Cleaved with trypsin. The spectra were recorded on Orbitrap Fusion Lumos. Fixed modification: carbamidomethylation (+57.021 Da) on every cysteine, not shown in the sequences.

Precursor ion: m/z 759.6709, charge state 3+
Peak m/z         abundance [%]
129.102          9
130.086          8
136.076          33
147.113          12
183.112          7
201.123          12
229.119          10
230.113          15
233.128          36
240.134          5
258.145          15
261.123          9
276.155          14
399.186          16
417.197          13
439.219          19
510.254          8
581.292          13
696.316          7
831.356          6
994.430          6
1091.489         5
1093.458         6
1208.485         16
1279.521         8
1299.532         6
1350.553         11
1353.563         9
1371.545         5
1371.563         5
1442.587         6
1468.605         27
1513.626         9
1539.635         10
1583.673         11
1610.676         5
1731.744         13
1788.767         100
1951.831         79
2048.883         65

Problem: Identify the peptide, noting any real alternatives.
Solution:
- IDPYGFERPEDFDDAAYEK (prob. 99%)

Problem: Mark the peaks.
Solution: {"y1": 147.113, "y2": 276.155, "y3": 439.219, "y4": 510.254, "y5": 581.292, "y6": 696.316, "y11": 1299.532, "y14": 1731.744, "y15": 1788.767, "y16": 1951.831, "y17": 2048.883, "b2": 229.119, "y1-18": 129.102, "y1-17": 130.086, "y2-18": 258.145, "a2": 201.123, "internal PY-28": 233.128, "internal PY": 261.123, "Y immonium": 136.076}

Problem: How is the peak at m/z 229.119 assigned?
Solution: The peak at m/z 229.119 comes from b2, that is, the first 2 residues (ID), charge 1+.

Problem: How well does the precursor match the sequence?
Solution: The computed m/z is 759.6709; the error is therefore 0.0 ppm.

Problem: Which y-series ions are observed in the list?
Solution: y1, y2, y3, y4, y5, y6, y11, y14, y15, y16 and y17.